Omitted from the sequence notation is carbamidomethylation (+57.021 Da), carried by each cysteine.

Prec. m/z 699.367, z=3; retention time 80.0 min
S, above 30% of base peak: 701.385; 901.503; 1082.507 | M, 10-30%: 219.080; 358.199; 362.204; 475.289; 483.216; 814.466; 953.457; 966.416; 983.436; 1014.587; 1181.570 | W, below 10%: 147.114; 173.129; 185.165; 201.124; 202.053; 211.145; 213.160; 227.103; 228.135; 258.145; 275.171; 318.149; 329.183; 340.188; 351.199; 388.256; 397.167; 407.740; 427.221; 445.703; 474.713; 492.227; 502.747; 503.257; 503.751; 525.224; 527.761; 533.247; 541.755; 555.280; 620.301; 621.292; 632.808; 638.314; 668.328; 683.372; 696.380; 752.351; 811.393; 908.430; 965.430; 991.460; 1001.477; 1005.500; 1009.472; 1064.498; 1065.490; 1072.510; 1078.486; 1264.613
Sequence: QMHQINSSGVLSLPELSQK
How sure: 99%
Mods: none
Molecular formula: C89H150N26O30S
Bond coverage: 13 of 18
Protein: Centromere protein Q (CENPQ, Q7L2Z9)
Residues: 199-217
Organism: Homo sapiens
Observed mass: 2095.079 Da
Order not fixed by the main ion series: Q1-H3, S7-G9, P14-E15
Labelled peaks: 147.114 y1, 275.171 y2, 362.204 y3, 475.289 y4, 701.385 y6, 351.199 y6^2+, 814.466 y7, 407.740 y7^2+, 901.503 y8, 1014.587 y9, 397.167 b3, 525.224 b4, 638.314 b5, 752.351 b6, 983.436 b9, 492.227 b9^2+, 1082.507 b10, 541.755 b10^2+, 811.393 b15^2+, 258.145 y2-NH3, 683.372 y6-H2O, 620.301 b5-H2O, 621.292 b5-NH3, 965.430 b9-H2O, 966.416 b9-NH3, 483.216 b9-H2O^2+, 1064.498 b10-H2O, 1065.490 b10-NH3, 533.247 b10-NH3^2+, 1264.613 b12-H2O, 632.808 b12-H2O^2+, 173.129 int(LS-CO), 185.165 int(VL-CO), 201.124 int(LS), 211.145 int(LP), 213.160 int(VL), 227.103 int(PE), 228.135 int(IN), 329.183 int(LSQ), 340.188 int(LPE), 427.221 int(SLPE), 555.280 int(PELSQ)

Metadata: The sample analysed here came from Homo sapiens. Protein digestion was performed with trypsin. Spectra were acquired by HCD fragmentation.